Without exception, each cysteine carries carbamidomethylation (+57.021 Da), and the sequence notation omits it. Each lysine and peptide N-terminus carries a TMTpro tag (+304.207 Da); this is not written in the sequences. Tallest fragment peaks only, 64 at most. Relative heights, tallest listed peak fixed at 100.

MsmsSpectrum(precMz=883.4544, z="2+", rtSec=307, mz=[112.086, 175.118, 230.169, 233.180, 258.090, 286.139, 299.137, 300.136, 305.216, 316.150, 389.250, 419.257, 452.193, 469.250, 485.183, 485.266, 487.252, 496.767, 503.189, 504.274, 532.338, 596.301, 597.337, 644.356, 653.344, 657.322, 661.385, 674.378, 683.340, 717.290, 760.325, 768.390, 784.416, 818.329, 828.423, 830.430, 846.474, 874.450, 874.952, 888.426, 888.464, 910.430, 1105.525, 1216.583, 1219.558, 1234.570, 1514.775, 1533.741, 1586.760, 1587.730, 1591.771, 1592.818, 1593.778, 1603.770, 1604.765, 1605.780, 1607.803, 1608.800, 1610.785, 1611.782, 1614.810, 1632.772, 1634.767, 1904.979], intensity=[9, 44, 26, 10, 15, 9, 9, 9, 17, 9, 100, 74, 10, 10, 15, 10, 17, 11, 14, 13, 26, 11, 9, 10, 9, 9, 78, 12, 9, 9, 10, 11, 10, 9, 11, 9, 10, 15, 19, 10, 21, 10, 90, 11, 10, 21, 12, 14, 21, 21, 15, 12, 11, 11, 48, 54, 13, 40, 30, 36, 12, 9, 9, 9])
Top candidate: NLEPCSSAVDTLR
Match probability: 0.99
PTMs: only the fixed ones
Formula: C67[13C]7H125N19[15N]2O26S
Calculated monoisotopic mass: 1764.9001 Da
Precursor mass error: -3.3 ppm
Explained intensity: 49%
Bond coverage: 7 of 12
Source protein: Maestro heat-like repeat-containing protein family member 1 (MROH1, Q8NDA8)
Location: 1259-1271
Organism: Homo sapiens
Assignments: y3 389.250, y10 1105.525, b3 661.385, b1 419.257, y1 175.118, b2 532.338, y11 1234.570, parent-17^2+ 874.952, y4-17 487.252, tag ion 305.216, internal PC 258.090, parent-18^2+ 874.450, b12 1591.771, internal PCSSA 503.189, y4 504.274, y6 674.378, b3-17 644.356, internal AVD 286.139, Imm-R-17 112.086, internal VDT 316.150, y8-18 830.430

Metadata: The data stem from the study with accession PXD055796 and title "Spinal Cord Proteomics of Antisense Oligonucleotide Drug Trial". Organism: Homo sapiens. The sample: run type: fraction series; material: spinal cord tissue; extract: high-pH reversed-phase peptide fraction; fraction: 57. Digestion enzyme: trypsin. Acquisition details: instrument Orbitrap Astral, fragmentation HCD.